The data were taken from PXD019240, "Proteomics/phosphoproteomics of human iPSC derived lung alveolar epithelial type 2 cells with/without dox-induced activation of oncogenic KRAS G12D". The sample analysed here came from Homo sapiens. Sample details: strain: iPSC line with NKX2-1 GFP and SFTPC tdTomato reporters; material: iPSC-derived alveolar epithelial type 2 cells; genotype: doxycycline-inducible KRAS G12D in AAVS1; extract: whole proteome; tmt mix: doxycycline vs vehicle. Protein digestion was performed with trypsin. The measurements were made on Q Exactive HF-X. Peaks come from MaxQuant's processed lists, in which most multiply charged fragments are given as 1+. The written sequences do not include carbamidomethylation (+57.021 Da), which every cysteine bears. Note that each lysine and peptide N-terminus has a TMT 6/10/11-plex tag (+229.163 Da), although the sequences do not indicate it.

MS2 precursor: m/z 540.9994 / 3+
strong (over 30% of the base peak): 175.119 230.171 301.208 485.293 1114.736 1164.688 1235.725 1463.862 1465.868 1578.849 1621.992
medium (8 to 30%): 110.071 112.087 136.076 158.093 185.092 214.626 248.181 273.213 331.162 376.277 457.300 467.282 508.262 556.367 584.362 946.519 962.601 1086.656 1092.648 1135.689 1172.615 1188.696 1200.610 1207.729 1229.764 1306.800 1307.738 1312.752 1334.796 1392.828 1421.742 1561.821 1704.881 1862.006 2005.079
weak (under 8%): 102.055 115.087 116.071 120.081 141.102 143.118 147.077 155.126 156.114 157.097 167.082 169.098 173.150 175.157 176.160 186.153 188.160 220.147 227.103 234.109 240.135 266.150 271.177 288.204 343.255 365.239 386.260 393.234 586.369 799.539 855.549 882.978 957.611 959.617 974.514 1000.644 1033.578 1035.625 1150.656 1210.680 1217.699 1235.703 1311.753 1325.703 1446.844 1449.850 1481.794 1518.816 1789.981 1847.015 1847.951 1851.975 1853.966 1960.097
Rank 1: YDLGKGAAVIR [0.90]
Modified residues: only the fixed ones | Molecular formula: C68[13C]8H127N17[15N]2O19 | Matched intensity: 22% | Backbone bonds with an ion: 7 of 10 | From protein: Agrin (AGRN, O00468) | Taxon: Homo sapiens | Order not fixed by the main ion series: G4-K5, A7-V9
Peak labels: 230.171 = whole tag | 175.119 = y1 | 508.262 = b2 | 136.076 = imm. Y | 1092.648 = b6 | 112.087 = imm. R-NH3 | 158.093 = y1-NH3 | 586.369 = y6 | 271.177 = y2-NH3 | 393.234 = b1 | 1000.644 = y8 | 288.204 = y2 | 365.239 = a1 | 1035.625 = b5 | 1217.699 = b8-NH3